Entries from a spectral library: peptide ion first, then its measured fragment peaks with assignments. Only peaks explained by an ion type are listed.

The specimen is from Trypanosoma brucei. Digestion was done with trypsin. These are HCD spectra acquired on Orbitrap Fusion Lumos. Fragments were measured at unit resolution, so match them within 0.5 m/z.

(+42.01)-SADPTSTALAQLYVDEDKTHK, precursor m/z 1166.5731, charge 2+
• 284.26  52 <y(2)>
• 298.16  54 <b(3)-H2O>
• 316.11  50 <b(3)>
• 385.12  79 <y(3)>
• 496.13  58 <b(5)-H2O>
• 513.29  51 <y(4)>
• 514.21  55 <b(5)>
• 684.35  91 <b(7)-H2O>
• 755.32  61 <b(8)-H2O>
• 816.06  71 <y(14)++>
• 971.43  70 <y(8)>
• 1008.93  72 <y(18)++>
• 1134.51  100 <y(9)>
• 1247.68  54 <y(10)>
• 1446.83  60 <y(12)>
• 1447.79  57 <y(12) isotope>
• 1559.94  63 <y(13)>
• 1731.72  50 <y(15)>
Match probability: 0.99